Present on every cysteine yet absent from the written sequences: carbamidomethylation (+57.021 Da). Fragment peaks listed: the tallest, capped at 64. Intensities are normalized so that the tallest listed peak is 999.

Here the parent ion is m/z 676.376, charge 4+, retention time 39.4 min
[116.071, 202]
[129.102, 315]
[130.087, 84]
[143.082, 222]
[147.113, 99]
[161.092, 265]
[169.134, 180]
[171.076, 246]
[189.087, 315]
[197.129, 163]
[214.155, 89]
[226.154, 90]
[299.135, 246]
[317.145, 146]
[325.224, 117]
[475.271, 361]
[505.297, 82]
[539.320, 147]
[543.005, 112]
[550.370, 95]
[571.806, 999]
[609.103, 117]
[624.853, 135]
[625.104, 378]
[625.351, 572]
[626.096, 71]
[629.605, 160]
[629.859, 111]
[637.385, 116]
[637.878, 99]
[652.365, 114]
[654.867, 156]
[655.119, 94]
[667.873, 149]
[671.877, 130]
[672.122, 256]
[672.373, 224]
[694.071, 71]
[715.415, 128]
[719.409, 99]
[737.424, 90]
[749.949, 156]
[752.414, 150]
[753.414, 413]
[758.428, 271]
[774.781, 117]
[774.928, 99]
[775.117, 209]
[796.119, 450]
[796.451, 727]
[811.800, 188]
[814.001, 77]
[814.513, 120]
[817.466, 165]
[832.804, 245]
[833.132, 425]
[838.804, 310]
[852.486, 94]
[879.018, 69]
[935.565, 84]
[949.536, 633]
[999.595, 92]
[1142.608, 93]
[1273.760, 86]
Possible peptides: {"STQLEM[Oxidation]QLEKPKPVKPVTFSTGIK": 0.99}
PTMs: oxidation on M6; Molecular formula: C121H204N30O37S; Theoretical neutral mass: 2701.4724 Da; Share of listed intensity explained: 55%; Bonds covered: 14 of 23; Protein match: CDK-activating kinase assembly factor MAT1 (MNAT1, P51948); Position in protein: 205-228; Stretches of unproven order: S1-T2, M6-E9, P11-K12, P13-V14, S20-I23
Annotation: 129.10 y1-H2O, 130.09 y1-NH3, 147.11 y1, 161.09 a2, 169.13 internal-PV-CO, 171.08 b2-H2O, 189.09 b2, 197.13 internal-PV, 226.15 internal-KP, 299.14 b3-H2O, 317.15 b3, 325.22 internal-KPV, 475.27 y9²⁺, 505.30 y5, 539.32 y10²⁺, 543.01 y15³⁺, 550.37 internal-PKPVK, 637.39 y12²⁺, 652.37 y6, 671.88 prec-H2O⁴⁺, 672.12 prec-NH3⁴⁺, 672.37 prec-NH3⁴⁺+i, 715.42 y19³⁺, 749.95 y14²⁺, 753.41 y7, 758.43 y20³⁺, 796.12 y21³⁺, 796.45 y21³⁺+i, 814.00 y15²⁺, 838.80 y22³⁺, 852.49 y8, 949.54 y9, 1273.76 y12

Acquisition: Species: Homo sapiens. The digest was prepared with trypsin. Fragmentation method: HCD.